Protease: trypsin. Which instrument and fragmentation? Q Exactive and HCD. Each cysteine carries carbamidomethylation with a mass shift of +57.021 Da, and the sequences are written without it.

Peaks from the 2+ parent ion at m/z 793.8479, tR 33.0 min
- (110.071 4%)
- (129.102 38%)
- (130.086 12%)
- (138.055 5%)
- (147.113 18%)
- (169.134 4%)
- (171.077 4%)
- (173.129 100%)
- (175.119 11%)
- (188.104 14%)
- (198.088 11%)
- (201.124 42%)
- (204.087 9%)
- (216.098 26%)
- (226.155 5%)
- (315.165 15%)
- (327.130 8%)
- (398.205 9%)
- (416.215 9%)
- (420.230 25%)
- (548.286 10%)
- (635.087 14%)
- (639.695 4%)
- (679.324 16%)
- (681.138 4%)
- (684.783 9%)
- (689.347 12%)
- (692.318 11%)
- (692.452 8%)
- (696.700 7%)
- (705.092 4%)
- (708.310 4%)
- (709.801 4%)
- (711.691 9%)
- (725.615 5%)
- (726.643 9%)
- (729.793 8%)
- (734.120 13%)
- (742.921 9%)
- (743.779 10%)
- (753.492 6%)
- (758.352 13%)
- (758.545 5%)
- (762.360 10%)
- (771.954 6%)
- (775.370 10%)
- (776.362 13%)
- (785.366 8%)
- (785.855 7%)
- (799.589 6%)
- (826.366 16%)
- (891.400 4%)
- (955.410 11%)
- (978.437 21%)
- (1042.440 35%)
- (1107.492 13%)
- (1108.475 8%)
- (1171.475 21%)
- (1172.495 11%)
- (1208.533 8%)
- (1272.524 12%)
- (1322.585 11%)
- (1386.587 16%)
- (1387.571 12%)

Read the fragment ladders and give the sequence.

Precursor m/z = 793.8479, charge = 2+, neutral mass = 1585.681 Da.

y ladder, read from the C-terminal end, beginning with water plus a proton (19.018):
y1 147.113: +128.095 = K
y3 420.230: +273.117 = a gap, perhaps C(+57.02) + L/I, or S + W
y4 548.286: +128.056 = Q
y5 679.324: +131.038 = M
y6 826.366: +147.042 = M(+15.99)
y7 955.410: +129.044 = E
y8 1042.440: +87.030 = S
y9 1171.475: +129.035 = E
y10 1272.524: +101.049 = T
y11 1386.587: +114.063 = N
From the final y ion to the whole peptide (MH+): 200.10 = a gap, perhaps L/I + S, or T + V

From a start of one proton (1.007), the b ions read from the N-terminal end:
b2 201.124: +200.117 = a gap, perhaps L/I + S, or T + V
b3 315.165: +114.041 = N
b4 416.215: +101.050 = T

Putting the steps together: {200.117}NTESEM[Oxidation]MQ{273.117}K. This is not a full sequence.

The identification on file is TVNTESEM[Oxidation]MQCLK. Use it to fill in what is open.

200.117 Da is TV, whose residues add up to 200.116.
273.117 Da is C[Carbamidomethyl]L, whose residues add up to 273.115.
Peptide mass: 1585.679 Da (calculated).

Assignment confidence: 95%
Also possible: TVNTESEMM[Oxidation]QCLK [5%]
Peak identities (best match):
147.113 → y1
420.230 → y3
548.286 → y4
679.324 → y5
826.366 → y6
955.410 → y7
1042.440 → y8
1171.475 → y9
1272.524 → y10
1386.587 → y11
201.124 → b2
315.165 → b3
416.215 → b4
129.102 → y1-H2O
130.086 → y1-NH3
762.360 → y6-CH4SO
978.437 → y8-CH4SO
1208.533 → y10-CH4SO
684.783 → y11-H2O++
398.205 → b4-H2O
173.129 → a2
188.104 → int(NT-CO)
198.088 → int(NT-H2O)
216.098 → int(NT)